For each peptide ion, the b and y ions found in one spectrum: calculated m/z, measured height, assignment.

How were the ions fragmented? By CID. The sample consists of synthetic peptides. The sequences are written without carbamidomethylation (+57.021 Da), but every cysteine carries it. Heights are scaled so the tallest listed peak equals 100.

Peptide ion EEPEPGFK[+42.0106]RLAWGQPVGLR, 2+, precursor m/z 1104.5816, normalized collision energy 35
541.346=4 (y5); 726.426=4 (y7); 785.454=1 (y13^2); 862.491=95 (y15^2)
912.505=5 (y8); 927.013=2 (y16^2); 932.473=1 (b16^2); 975.539=100 (y17^2)
983.542=6 (y9); 1040.060=26 (y18^2); 1096.626=30 (y10); 1225.621=1 (b10)
1296.658=1 (b11); 1482.738=2 (b12); 1539.759=1 (b13); 1667.818=3 (b14)

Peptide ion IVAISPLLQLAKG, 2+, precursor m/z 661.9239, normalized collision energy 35
204.134=4 (y2); 213.160=12 (b2); 275.171=3 (y3); 284.197=22 (b3)
371.745=1 (y7^2); 388.255=7 (y4); 397.281=15 (b4); 420.271=2 (y8^2)
463.787=4 (y9^2); 484.313=13 (b5); 516.314=8 (y5); 520.329=2 (y10^2)
555.848=12 (y11^2); 581.366=2 (b6); 605.382=9 (y12^2); 624.408=15 (b12^2)
629.398=5 (y6); 694.450=4 (b7); 742.482=2 (y7); 807.534=8 (b8)
839.535=67 (y8); 926.567=100 (y9); 935.592=10 (b9); 1039.651=20 (y10)
1048.677=7 (b10); 1110.688=58 (y11); 1119.714=31 (b11)

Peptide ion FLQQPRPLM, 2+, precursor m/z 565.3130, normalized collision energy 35
261.160=33 (b2); 389.218=22 (b3); 435.237=33 (y7^2); 490.787=33 (b8^2)
491.779=100 (y8^2); 517.277=22 (b4); 613.349=78 (y5); 614.330=22 (b5)
741.408=22 (y6); 869.466=22 (y7); 982.550=44 (y8)

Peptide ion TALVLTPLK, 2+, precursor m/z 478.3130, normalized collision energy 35
147.113=1 (y1); 173.092=31 (b2); 286.176=37 (b3); 357.250=25 (y3)
385.245=60 (b4); 392.271=39 (y7^2); 427.789=1 (y8^2); 458.297=65 (y4)
498.329=41 (b5); 571.381=96 (y5); 599.376=10 (b6); 670.450=69 (y6)
783.534=100 (y7); 809.513=4 (b8); 854.571=2 (y8)

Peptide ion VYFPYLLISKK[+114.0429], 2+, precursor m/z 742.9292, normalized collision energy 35
261.156=10 (y1); 263.139=15 (b2); 389.251=9 (y2); 408.271=1 (y6^2)
410.207=9 (b3); 476.283=25 (y3); 538.329=24 (y8^2); 589.367=28 (y4)
611.863=100 (y9^2); 612.855=1 (b10^2); 670.324=3 (b5); 693.395=3 (y10^2)
702.451=27 (y5); 783.408=13 (b6); 815.535=12 (y6); 896.492=13 (b7)
978.598=6 (y7); 1009.576=12 (b8); 1075.651=86 (y8); 1096.608=3 (b9)
1222.719=14 (y9); 1224.703=4 (b10)

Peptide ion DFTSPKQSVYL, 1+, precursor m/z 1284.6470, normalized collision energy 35
394.234=1 (y3); 481.266=1 (y4); 548.235=2 (b5); 609.324=6 (y5)
676.330=6 (b6); 737.419=7 (y6); 804.389=43 (b7); 834.472=83 (y7)
891.421=31 (b8); 921.504=23 (y8); 990.489=100 (b9); 1022.552=15 (y9)
1153.552=68 (b10); 1169.620=62 (y10)

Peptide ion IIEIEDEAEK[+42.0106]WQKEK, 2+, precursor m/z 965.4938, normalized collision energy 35
276.155=3 (y2); 356.218=23 (b3); 404.250=15 (y3); 469.302=11 (b4)
532.309=16 (y4); 544.790=2 (y8^2); 598.345=9 (b5); 609.312=4 (y9^2)
666.825=15 (y10^2); 713.372=13 (b6); 718.388=49 (y5); 731.346=14 (y11^2)
763.872=2 (b12^2); 787.888=73 (y12^2); 827.920=2 (b13^2); 842.414=10 (b7)
852.410=100 (y13^2); 888.494=58 (y6); 892.441=5 (b14^2); 908.952=30 (y14^2)
913.451=11 (b8); 1017.536=37 (y7); 1042.494=14 (b9); 1088.573=53 (y8)
1212.599=22 (b10); 1217.616=55 (y9); 1332.643=51 (y10); 1398.679=14 (b11)
1461.686=44 (y11); 1526.737=5 (b12); 1574.770=11 (y12); 1654.832=1 (b13)
1703.812=9 (y13); 1783.875=11 (b14)

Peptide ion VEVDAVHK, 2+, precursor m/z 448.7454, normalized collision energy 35
147.113=2 (y1); 229.118=51 (b2); 284.172=4 (y2); 328.187=5 (b3)
334.690=10 (y6^2); 383.240=3 (y3); 399.211=8 (y7^2); 454.277=5 (y4)
514.251=2 (b5); 569.304=25 (y5); 613.319=2 (b6); 668.373=100 (y6)
750.378=6 (b7); 797.415=10 (y7)